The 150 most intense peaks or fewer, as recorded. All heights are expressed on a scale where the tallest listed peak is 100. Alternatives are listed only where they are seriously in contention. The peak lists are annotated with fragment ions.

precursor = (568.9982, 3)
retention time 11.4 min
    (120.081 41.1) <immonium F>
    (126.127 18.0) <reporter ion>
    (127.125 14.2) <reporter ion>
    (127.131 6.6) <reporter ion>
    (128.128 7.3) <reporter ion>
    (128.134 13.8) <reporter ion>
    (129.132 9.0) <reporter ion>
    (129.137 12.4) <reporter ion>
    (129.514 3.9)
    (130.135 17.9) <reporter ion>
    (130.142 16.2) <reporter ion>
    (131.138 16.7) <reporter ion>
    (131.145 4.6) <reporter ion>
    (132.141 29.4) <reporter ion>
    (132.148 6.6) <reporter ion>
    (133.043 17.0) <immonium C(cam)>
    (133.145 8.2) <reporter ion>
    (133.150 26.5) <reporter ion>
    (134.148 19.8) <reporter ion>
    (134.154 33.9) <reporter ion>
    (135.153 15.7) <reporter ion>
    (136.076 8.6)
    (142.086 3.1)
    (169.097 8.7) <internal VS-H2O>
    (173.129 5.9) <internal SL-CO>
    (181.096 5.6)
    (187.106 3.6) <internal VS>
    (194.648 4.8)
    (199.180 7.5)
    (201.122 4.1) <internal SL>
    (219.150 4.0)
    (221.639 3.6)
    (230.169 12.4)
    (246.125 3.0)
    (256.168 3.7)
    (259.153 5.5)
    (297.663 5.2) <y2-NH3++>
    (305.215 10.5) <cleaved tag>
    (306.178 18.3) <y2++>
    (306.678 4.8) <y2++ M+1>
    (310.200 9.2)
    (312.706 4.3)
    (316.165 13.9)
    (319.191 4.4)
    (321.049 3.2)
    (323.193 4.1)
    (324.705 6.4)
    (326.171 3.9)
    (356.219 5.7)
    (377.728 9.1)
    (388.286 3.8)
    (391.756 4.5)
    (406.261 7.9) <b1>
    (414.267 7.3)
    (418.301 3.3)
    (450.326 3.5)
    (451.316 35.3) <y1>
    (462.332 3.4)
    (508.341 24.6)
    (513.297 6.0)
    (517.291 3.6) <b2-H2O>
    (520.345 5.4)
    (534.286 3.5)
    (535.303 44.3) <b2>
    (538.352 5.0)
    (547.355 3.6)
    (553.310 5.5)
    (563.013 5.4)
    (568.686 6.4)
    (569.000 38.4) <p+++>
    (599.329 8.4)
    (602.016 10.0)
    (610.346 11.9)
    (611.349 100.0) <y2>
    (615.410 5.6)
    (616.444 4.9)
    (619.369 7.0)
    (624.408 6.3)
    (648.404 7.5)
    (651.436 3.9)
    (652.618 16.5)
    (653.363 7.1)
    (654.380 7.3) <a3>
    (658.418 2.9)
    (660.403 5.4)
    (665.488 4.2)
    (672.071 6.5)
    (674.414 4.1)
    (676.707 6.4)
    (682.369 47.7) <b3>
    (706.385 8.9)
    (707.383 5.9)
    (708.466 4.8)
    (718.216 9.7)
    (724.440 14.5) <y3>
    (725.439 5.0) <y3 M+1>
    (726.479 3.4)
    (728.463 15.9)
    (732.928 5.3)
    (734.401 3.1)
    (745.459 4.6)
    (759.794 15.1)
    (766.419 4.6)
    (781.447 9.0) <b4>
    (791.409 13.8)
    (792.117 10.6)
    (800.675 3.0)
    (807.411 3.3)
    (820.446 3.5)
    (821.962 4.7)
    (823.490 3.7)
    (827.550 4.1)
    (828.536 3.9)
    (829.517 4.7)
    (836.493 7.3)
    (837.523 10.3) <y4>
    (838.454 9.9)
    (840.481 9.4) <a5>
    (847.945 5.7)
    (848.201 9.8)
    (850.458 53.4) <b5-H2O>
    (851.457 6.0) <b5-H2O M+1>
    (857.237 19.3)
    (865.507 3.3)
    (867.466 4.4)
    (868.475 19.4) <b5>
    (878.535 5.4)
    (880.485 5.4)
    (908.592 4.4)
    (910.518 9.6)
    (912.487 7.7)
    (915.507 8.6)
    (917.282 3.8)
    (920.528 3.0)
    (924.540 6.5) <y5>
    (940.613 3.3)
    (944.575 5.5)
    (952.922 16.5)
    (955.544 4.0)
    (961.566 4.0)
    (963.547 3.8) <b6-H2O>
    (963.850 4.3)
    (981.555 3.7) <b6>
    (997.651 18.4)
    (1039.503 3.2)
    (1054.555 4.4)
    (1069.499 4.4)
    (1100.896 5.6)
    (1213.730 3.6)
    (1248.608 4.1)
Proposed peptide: [+304.2071]-TEFVSLLC[+57.0215]K[+304.2071]
ID confidence: very high, 99%
Mods: a TMTpro tag on the N-terminus, carbamidomethylation on C8 and a TMTpro tag on K9
Formula: C65[13C]14H131N13[15N]4O21S
Monoisotopic mass: 1703.9777 Da
Mass error: -2.9 ppm
Share of listed intensity explained: 55%
Bonds covered: 8 of 8
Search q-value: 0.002
Source protein: Unconventional myosin-If (MYO1F, O00160)
Taxon: Homo sapiens

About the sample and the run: Sample: Homo sapiens. Sample conditions: run type: fraction series; material: spinal cord tissue; extract: high-pH reversed-phase peptide fraction; fraction: 25. Proteolysis was carried out with trypsin. The instrument in this experiment was Orbitrap Astral; ions were fragmented by HCD.